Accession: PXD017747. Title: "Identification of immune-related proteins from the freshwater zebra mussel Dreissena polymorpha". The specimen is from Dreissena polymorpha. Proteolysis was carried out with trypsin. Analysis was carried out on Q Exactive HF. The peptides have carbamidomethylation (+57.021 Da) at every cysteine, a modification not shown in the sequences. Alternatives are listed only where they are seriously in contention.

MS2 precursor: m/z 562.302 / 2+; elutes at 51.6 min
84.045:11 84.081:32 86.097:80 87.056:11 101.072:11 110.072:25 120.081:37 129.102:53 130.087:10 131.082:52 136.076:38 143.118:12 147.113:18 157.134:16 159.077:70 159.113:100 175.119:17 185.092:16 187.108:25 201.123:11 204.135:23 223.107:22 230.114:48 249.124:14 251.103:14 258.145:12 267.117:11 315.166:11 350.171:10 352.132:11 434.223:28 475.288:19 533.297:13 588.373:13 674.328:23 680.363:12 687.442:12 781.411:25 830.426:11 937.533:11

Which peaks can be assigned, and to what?
147.113	y1
204.135	y2
434.223	y4
533.297	y5
680.363	y6
781.411	y7
159.077	b2
230.114	b3
129.102	y1-H2O
130.087	y1-NH3
187.108	y2-NH3
315.166	y3-H2O
258.145	y5-H2O(2+)
131.082	a2
201.123	internal VT
249.124	internal TF
84.045	E-H2O immonium
84.081	K-NH3 immonium
86.097	L/I immonium
120.081	F immonium

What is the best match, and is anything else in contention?
SAALTFVTEGK - 0.99

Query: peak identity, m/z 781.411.
The identity of the m/z 781.411 peak is y7: the last 7 residues (TFVTEGK), charge 1+.

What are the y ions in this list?
y1, y2, y4, y5, y6 and y7.

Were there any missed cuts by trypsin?
Count: 0.

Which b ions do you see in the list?
b2 and b3.